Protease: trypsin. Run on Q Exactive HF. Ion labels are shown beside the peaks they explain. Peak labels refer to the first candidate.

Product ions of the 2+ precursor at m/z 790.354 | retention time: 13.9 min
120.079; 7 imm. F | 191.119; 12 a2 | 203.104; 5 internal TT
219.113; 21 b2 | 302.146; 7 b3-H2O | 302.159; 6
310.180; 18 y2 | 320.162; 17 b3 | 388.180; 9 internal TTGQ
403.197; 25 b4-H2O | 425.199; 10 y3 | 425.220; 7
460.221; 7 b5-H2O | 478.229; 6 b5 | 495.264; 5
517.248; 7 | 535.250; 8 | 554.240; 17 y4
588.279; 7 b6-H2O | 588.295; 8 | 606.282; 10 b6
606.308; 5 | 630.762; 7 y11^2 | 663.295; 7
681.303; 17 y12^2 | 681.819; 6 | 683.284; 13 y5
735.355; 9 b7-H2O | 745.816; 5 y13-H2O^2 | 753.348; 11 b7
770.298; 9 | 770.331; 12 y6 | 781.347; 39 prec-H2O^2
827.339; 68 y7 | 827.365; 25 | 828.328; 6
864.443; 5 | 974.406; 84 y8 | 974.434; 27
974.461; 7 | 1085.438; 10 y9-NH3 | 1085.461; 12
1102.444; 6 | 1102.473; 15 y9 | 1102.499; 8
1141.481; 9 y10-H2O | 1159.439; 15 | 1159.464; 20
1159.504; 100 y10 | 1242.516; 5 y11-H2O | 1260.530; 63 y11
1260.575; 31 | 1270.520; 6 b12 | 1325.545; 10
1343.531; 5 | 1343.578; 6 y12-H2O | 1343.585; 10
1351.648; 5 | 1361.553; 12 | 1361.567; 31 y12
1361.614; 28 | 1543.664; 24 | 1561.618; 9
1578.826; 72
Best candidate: AFTTGQFGSEEDYK - 99%
Modified residues: none
Molecular formula: C70H98N16O26
Theoretical neutral mass: 1578.6838 Da
Matched intensity: 63%
Cleavages seen: 11 of 13
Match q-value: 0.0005
Source protein: Inactive glutathione S-transferase D3 (GstD3, Q9VG97)
Location: 99-112
Residues the ladder does not order: A1-F2, Y13-K14